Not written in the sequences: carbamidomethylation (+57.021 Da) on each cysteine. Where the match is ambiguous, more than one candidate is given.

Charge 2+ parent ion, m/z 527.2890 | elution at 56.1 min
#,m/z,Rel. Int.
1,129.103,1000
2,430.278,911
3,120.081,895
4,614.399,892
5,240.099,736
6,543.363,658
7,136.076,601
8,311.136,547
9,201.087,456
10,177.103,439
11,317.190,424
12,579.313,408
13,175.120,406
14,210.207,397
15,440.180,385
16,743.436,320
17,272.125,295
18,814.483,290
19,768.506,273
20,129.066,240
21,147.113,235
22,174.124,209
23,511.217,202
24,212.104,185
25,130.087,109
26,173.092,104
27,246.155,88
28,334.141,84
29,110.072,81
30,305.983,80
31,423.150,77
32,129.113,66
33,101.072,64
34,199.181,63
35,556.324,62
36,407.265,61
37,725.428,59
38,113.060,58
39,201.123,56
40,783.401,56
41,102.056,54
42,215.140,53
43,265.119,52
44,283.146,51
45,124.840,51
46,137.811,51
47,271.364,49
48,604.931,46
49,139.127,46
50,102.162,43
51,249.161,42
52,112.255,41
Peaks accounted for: 175.12 = y1; 246.16 = y2; 317.19 = y3; 430.28 = y4; 543.36 = y5; 614.40 = y6; 743.44 = y7; 814.48 = y8; 240.10 = b2; 311.14 = b3; 440.18 = b4; 511.22 = b5; 725.43 = y7-H2O; 423.15 = b4-NH3; 212.10 = a2; 173.09 = int. AE-CO; 201.09 = int. AE; 272.13 = int. AEA; 101.07 = imm Q; 102.06 = imm E; 129.11 = imm R
ID: [Gln->pyro-Glu]-QQAEAIIAAR (0.99)
Modified residues: cyclisation to pyroglutamate on the N-terminus; Formula: C45H76N14O15; Bond coverage: 8 of 9; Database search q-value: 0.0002; From protein: Membrane protein (CD630_32280, Q17ZX3); Position in protein: 262-271; Species: Clostridioides difficile

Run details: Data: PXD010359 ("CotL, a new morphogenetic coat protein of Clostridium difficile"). Biological source: Clostridioides difficile 630. Conditions of this sample: strain: 630; material: spores; extract: total spore proteins, urea 8 M. The enzyme used for digestion was trypsin. MS2 spectra: HCD, acquired on Q Exactive HF.